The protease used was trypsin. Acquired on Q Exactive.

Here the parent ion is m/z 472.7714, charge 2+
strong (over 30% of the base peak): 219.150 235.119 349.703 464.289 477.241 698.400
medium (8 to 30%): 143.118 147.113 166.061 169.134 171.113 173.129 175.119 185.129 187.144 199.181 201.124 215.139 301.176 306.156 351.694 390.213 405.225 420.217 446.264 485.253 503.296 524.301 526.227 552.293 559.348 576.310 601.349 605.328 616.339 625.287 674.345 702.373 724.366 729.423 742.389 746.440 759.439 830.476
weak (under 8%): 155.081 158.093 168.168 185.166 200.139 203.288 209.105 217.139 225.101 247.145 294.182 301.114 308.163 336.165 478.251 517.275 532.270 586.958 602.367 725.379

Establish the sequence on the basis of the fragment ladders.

Taking the precursor at m/z 472.7714 with its charge of 2+, we get a neutral mass of 943.528 Da.

y series read C-terminus first; origin at water plus a proton (19.018):
y1 147.113: +128.095 = K
y2 294.182: +147.069 = F
y4 464.289: +170.107 = a mass that would fit A + V, or G + L/I
y5 601.349: +137.060 = H
y6 698.400: +97.051 = P
From: last y ion; to: whole peptide (MH+); difference: 246.14 = a mass that would fit F + V

Start at 1.007 (a proton) and follow the b series from the N-terminus:
b2 247.145: +246.138 = a mass that would fit F + V
b(n) 552.293: +305.148 = a gap, left open
Delta mass, final b ion to full peptide (MH+ minus water): 374.23 = a gap, left open

Given the precursor mass, the b ion at 552.293 and the y ion at 464.289 break bonds that are 71.04 apart: A
Given the precursor mass, the b ion at 552.293 and the y ion at 294.182 break bonds that are 99.07 apart: V

Putting the steps together: {246.138}PHAVFK. This is not a full sequence.

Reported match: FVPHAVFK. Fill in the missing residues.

FV accounts for the 246.138 gap (calc. 246.137).
Whole peptide: calculated 943.528 Da, measured 943.528.

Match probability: 0.99
Ions assigned: 147.113: y1, 219.150: a2, 247.145: b2, 294.182: y2, 301.176: y5++, 306.156: internal PHA, 349.703: y6++, 405.225: internal VPHA, 464.289: y4, 524.301: a5, 552.293: b5, 601.349: y5, 698.400: y6
Likely also present: SSVHDVVLVGGSTR (3+, m/z 471.59): 175.119: y1, 477.241: y5, 526.227: b5, 576.310: y6, 724.366: b7